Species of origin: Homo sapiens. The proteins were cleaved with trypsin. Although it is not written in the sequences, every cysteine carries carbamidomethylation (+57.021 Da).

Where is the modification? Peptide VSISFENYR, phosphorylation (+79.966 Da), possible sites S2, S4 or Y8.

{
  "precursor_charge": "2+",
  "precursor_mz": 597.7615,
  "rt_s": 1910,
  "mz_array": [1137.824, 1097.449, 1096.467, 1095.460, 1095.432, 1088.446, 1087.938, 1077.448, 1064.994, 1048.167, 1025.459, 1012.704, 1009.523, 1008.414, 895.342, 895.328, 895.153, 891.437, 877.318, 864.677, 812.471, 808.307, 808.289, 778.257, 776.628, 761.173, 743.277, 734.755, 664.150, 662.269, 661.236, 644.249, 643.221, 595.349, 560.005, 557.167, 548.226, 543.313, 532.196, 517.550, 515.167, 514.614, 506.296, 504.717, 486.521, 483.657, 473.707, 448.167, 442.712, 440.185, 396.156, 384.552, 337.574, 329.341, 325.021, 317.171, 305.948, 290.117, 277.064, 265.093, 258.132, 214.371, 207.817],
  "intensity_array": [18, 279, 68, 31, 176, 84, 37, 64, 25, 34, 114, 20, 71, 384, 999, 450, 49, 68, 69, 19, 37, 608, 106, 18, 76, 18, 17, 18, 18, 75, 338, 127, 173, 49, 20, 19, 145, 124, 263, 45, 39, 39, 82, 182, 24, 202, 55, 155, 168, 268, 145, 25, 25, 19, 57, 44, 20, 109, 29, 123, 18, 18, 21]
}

Modified at Y8: VSISFENY[Phospho]R. Take y3 at 532.196, y4 at 661.236 and y5 at 808.307: this evidence fits Y8 and not S4. The evidence from y5 at 808.307, y6 at 895.328 and y7 at 1008.414 fits Y8 and not S2.

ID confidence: firm, 99%
What each peak is: 448.167 y6++ | 504.717 y7++ | 515.167 y3-NH3 | 532.196 y3 | 548.226 y8++ | 643.221 y4-H2O | 661.236 y4 | 808.307 y5 | 877.318 y6-H2O | 895.328 y6 | 1008.414 y7 | 1077.448 y8-H2O | 1095.460 y8